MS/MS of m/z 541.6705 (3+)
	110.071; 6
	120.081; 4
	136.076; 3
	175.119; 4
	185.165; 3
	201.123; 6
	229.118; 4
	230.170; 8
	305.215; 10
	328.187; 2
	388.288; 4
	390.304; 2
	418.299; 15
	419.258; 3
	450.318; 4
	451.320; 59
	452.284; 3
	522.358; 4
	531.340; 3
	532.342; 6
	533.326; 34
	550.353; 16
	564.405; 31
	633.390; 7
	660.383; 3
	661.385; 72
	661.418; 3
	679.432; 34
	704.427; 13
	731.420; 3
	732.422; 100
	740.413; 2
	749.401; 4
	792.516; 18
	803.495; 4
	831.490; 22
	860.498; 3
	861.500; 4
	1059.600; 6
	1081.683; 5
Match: (tmtpro)-LDQAVLDLK(tmtpro), 0.99
Modifications: a TMTpro tag on the N-terminus and a TMTpro tag on K9
Elemental formula: C61[13C]14H129N13[15N]4O21
Monoisotopic mass: 1621.9900 Da
Error: -0.2 ppm
Bonds covered: 8 of 8
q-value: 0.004
Source protein: Protein unc-45 homolog A (Unc45a, Q99KD5)
Residues: 108-116
Species: Mus musculus
Neutral mass: 1621.990 Da
Fragment assignments: 201.123 (internal-LD-CO); 229.118 (internal-LD); 305.215 (whole tag); 328.187 (internal-VLD); 390.304 (a1); 418.299 (b1); 451.320 (y1); 533.326 (b2); 564.405 (y2); 633.390 (a3); 661.385 (b3); 661.418 (y3-H2O); 679.432 (y3); 704.427 (a4); 732.422 (b4); 792.516 (y4); 803.495 (a5); 831.490 (b5); 1059.600 (b7)

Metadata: Sampled organism(s): Mus musculus. Recorded for this sample: material: chondrocytes; extract: total protein (unenriched); fraction: 08. Digestion was done with trypsin. Recorded on Orbitrap Fusion Lumos.